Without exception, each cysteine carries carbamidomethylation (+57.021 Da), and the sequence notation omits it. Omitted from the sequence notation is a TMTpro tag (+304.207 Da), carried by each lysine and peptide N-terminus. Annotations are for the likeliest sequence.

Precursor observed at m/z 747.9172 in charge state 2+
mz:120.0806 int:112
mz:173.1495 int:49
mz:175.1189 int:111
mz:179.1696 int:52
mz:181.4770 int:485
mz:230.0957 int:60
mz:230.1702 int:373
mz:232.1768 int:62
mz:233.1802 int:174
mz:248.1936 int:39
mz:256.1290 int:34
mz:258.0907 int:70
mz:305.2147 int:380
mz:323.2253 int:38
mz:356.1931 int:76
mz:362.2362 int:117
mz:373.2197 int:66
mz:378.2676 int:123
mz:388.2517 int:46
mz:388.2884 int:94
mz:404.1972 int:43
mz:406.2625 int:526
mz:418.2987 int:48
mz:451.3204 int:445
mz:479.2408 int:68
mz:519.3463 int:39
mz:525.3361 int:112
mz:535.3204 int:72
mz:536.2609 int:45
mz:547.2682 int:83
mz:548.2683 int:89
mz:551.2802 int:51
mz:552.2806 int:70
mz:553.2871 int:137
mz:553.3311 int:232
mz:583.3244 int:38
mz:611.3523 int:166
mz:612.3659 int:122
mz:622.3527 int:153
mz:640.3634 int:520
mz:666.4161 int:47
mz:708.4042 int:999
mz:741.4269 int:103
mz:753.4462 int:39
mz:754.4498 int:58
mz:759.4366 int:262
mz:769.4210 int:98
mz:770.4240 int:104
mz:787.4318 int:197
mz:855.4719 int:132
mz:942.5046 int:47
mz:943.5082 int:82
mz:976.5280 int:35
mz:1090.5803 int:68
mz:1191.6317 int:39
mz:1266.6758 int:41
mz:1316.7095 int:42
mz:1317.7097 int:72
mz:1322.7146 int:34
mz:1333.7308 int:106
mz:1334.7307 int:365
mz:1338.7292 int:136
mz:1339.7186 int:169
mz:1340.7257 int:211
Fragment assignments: {"451.32": "y1", "611.35": "y2", "708.40": "y3", "855.47": "y4", "942.50": "y5", "406.26": "b1", "553.33": "b2", "640.36": "b3", "787.43": "b4", "535.32": "b2-H2O", "622.35": "b3-H2O", "769.42": "b4-H2O", "378.27": "a1", "525.34": "a2", "612.37": "a3", "759.44": "a4", "230.10": "PC-CO internal", "258.09": "PC internal", "120.08": "imm. F", "305.21": "whole tag"}
Top hit: TFSFPCK
Est. probability: 0.99
PTMs: only the fixed ones; Calculated mass: 1493.8198 Da; Matched intensity: 53%; Cleavages seen: 6 of 6

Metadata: Organisms in this study: Homo sapiens and Mus musculus. Experimental condition: run type: fraction series; material: hippocampus; tmt channels: wild type and Crbn knockout mice (4 each); fraction: 7. Peptides were produced with trypsin as the protease. MS2 spectra: HCD, acquired on Orbitrap Eclipse.